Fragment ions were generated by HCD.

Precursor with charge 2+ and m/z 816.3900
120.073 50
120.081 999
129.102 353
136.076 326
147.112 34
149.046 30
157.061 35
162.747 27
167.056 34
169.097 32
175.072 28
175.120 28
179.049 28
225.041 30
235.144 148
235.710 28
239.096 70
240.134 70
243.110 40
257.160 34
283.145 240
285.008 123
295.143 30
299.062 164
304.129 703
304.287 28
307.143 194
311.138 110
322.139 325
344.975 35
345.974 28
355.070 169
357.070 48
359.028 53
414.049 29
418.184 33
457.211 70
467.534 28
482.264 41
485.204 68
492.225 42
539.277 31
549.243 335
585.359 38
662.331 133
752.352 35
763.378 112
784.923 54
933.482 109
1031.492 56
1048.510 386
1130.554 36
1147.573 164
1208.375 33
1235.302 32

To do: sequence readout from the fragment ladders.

The precursor sits at m/z 816.3900 with charge 2+, so the neutral mass is 1630.765 Da.

y series, reading in from the C-terminus, initial value water plus a proton (19.018):
y1 179.049: +160.031 = C(+57.02)
y2 307.143: +128.094 = K
y4 492.225: +185.082 = a gap that could be A + N, or G + Q
y5 549.243: +57.018 = G
y6 662.331: +113.088 = L/I
y7 763.378: +101.047 = T
y9 933.482: +170.104 = a gap that could be A + V, or G + L/I
y10 1048.510: +115.028 = tentatively D
y11 1147.573: +99.063 = V
From the last y ion to the intact peptide (MH+): 484.20 = a gap, left open

b ladder, read from the N-terminal end, beginning with a proton (1.007):
b2 175.072: +174.065 = tentatively S + S
b3 322.139: +147.067 = F
b4 485.204: +163.065 = Y

Sequence with mass gaps: {174.065}FYV{115.028}{170.104}TLG{185.082}KC[Carbamidomethyl]. L stands for leucine or isoleucine, which have the same mass.

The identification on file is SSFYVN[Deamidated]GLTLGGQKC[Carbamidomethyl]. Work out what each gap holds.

The gap of 174.065 is SS, calculated 174.064.
The gap of 115.028 is N[Deamidated], calculated 115.027.
The gap of 170.104 is GL, calculated 170.106.
The gap of 185.082 is GQ, calculated 185.080.
Whole peptide: calculated 1630.766 Da, measured 1630.765.

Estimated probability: 99%
Fragment matches:
179.049,y1
307.143,y2
492.225,y4
549.243,y5
662.331,y6
763.378,y7
933.482,y9
1048.510,y10
1147.573,y11
175.072,b2
322.139,b3
485.204,b4
1031.492,y10-NH3
1130.554,y11-NH3
157.061,b2-H2O
304.129,b3-H2O
457.211,a4
243.110,int GGQ
257.160,int QK
283.145,int FY-CO
311.138,int FY
120.081,imm(F)
136.076,imm(Y)